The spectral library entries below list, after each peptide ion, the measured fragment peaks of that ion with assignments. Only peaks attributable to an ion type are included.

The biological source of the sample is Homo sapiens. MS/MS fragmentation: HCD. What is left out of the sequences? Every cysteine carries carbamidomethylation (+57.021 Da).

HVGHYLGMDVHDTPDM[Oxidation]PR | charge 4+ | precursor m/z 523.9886
110.072 [684] imm(H), 136.076 [999] imm(Y), 175.119 [171] y(1), 209.139 [164] a(2), 216.111 [112] b(4)++, 237.134 [283] b(2)
253.092 [122] internal-HD, 297.642 [372] b(5)++, 304.096 [102] internal-GMD, 354.184 [138] b(6)++, 355.209 [185] y(3)-CH4SO, 382.696 [151] b(7)++
403.217 [255] a(4), 419.206 [100] y(3), 431.215 [776] b(4), 454.538 [136] b(12)+++, 460.715 [105] y(8)-CH4SO++, 492.714 [169] y(8)++
505.729 [360] b(9)++, 567.286 [270] y(5)-CH4SO, 594.278 [284] b(5), 631.284 [318] y(5), 661.789 [148] y(12)-CH4SO++, 662.292 [166] y(12)-CH4SO++ M+1
668.335 [146] y(6)-CH4SO, 693.789 [229] y(12)++, 732.328 [219] y(6), 750.327 [115] y(13)++, 783.359 [237] y(7)-CH4SO, 847.357 [202] y(7)
Estimated confidence: 0.99

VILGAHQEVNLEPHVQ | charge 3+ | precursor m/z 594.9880
101.071 [23] imm(Q), 102.055 [24] imm(E), 110.071 [152] imm(H), 147.076 [22] y(1), 185.165 [999] a(2), 207.124 [85] internal-PH-CO
213.160 [322] b(2), 235.119 [234] internal-PH, 237.134 [27] internal-HV, 246.145 [67] y(2), 266.125 [59] internal-HQ, 334.188 [78] internal-PHV
379.209 [77] internal-LGAH, 383.204 [87] y(3), 394.183 [24] internal-GAHQ, 480.256 [519] y(4), 591.286 [41] y(5)-H2O, 609.300 [57] y(5)
722.385 [33] y(6), 785.906 [20] y(14)++, 786.404 [22] y(14)++ M+1, 836.427 [79] y(7), 848.465 [48] b(8), 935.497 [34] y(8)
947.527 [22] b(9), 1046.536 [20] y(9)-H2O, 1061.569 [31] b(10), 1064.538 [43] y(9), 1175.576 [22] y(10)-NH3, 1192.595 [34] y(10)
Estimated confidence: 0.99

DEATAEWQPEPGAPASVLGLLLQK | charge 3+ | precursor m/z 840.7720
127.087 [84] internal-PG-CO, 129.103 [109] y(1)-H2O, 130.087 [78] y(1)-NH3, 141.103 [237] internal-AP-CO, 147.113 [123] y(1), 155.082 [440] internal-PG
159.092 [195] imm(W), 169.098 [267] internal-AP, 173.092 [109] internal-AT, 199.108 [165] internal-PE-CO, 201.087 [98] internal-EA, 209.093 [84] internal-PE-H2O
217.082 [260] a(2), 226.119 [432] internal-QP, 227.103 [338] internal-PE, 238.119 [340] internal-PAS-H2O, 240.135 [98] internal-APA, 242.150 [105] internal-LQ
245.077 [458] b(2), 256.130 [166] internal-PAS, 257.161 [130] y(2)-H2O, 258.145 [230] y(2)-NH3, 275.173 [177] y(2), 284.125 [107] internal-EPG
284.197 [230] internal-LGL, 302.135 [83] internal-EAT, 315.146 [152] internal-WQ, 316.115 [239] b(3), 355.162 [137] internal-QPE, 388.256 [347] y(3)
394.209 [157] internal-PGAPA, 397.283 [129] internal-LGLL, 399.151 [192] b(4)-H2O, 417.166 [121] b(4), 452.215 [204] internal-QPEP, 470.189 [165] b(5)-H2O
501.340 [310] y(4), 569.864 [211] y(11)++, 599.232 [144] b(6)-H2O, 614.427 [123] y(5), 617.241 [175] b(6), 671.446 [999] y(6)
682.420 [399] y(14)++, 784.531 [721] y(7), 785.310 [158] b(7)-H2O, 803.321 [131] b(7), 850.492 [97] y(17)-H2O++, 883.598 [155] y(8)
913.369 [95] b(8)-H2O, 931.379 [113] b(8), 970.631 [425] y(9), 1041.669 [141] y(10), 1138.723 [772] y(11), 1157.483 [77] b(10)
1363.842 [217] y(14)
Estimated confidence: 0.99

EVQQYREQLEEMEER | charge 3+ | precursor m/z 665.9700
136.076 [88] imm(Y), 175.119 [255] y(1), 201.123 [719] a(2), 211.107 [246] b(2)-H2O, 228.135 [73] internal-VQ, 229.117 [117] b(2)
243.133 [67] internal-LE, 257.124 [126] internal-QQ, 304.161 [387] y(2), 339.166 [403] b(3)-H2O, 356.192 [61] internal-VQQ, 357.178 [50] b(3)
414.207 [51] internal-REQ, 433.205 [161] y(3), 467.225 [152] b(7)++, 564.244 [328] y(4), 577.272 [102] internal-QYRE, 674.811 [422] y(10)++
693.285 [510] y(5), 747.834 [97] y(11)-NH3++, 756.342 [762] y(11)++, 811.365 [135] y(12)-H2O++, 811.861 [310] y(12)-NH3++, 820.371 [829] y(12)++
822.328 [618] y(6), 875.399 [161] y(13)-H2O++, 875.890 [376] y(13)-NH3++, 884.401 [999] y(13)++, 915.432 [65] b(7)-H2O, 935.415 [289] y(7)
1043.490 [210] b(8)-H2O, 1063.481 [66] y(8), 1192.516 [54] y(9)
Estimated confidence: 0.99